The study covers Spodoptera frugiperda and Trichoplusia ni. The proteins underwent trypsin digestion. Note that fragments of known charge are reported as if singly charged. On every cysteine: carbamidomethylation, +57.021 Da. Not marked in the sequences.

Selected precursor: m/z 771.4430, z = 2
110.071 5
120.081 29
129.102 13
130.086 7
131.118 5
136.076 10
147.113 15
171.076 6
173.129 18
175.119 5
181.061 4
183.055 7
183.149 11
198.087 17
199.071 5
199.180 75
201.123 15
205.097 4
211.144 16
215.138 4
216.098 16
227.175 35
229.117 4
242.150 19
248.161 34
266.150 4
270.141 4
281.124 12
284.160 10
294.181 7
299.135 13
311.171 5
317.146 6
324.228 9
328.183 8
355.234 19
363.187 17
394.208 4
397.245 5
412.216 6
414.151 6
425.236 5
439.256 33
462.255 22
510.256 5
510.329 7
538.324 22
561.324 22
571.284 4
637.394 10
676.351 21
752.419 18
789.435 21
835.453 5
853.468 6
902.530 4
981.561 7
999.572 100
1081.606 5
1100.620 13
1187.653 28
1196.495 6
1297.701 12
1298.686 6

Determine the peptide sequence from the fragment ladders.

Precursor at m/z 771.4430 and 2+, hence neutral mass 1540.871 Da.

Reading the y ions from the C-terminus, with water plus a proton (19.018) as the start:
y1 147.113: +128.095 = K
y2 248.161: +101.048 = T
y3 363.187: +115.026 = D
y4 462.255: +99.068 = V
y5 561.324: +99.069 = V
y6 676.351: +115.027 = D
y7 789.435: +113.084 = L/I
y9 999.572: +210.137 = a gap consistent with L/I + P
y10 1100.620: +101.048 = T
y11 1187.653: +87.033 = S
From the last y ion up to MH+: 354.23 = residues not identified by this step

b series (read from the N-terminus; start 1.007, a proton):
b2 227.175: +226.168 = possibly L/I + L/I
b3 355.234: +128.059 = Q
b? 981.561: +626.327 = residues not identified by this step

Combined: [226.168 Da]QST[210.137 Da]LDVVDTK. These steps give only the mass of each gap. L stands for leucine or isoleucine, which have the same mass.

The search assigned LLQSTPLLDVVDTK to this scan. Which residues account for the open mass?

226.168 = LL (calculated 226.168)
210.137 = PL (calculated 210.137)
Peptide mass: 1540.871 Da (calculated).

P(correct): 0.99
Peak labels: {"y1-H2O": 129.102, "y1-NH3": 130.086, "y1": 147.113, "internal PL-CO": 183.149, "internal QS-H2O": 198.087, "a2": 199.180, "internal LD-CO": 201.123, "internal PL": 211.144, "internal QS": 216.098, "b2": 227.175, "internal LD": 229.117, "internal LQ": 242.150, "y2": 248.161, "internal QST-H2O": 299.135, "internal QST": 317.146, "internal PLL": 324.228, "b3": 355.234, "y3": 363.187, "b4-NH3": 425.236, "internal PLLD": 439.256, "y4": 462.255, "internal PLLDV": 538.324, "y5": 561.324, "internal PLLDVV": 637.394, "y6": 676.351, "y7": 789.435, "b9": 981.561, "y9": 999.572, "y10": 1100.620, "y11": 1187.653, "y12-H2O": 1297.701, "y12-NH3": 1298.686}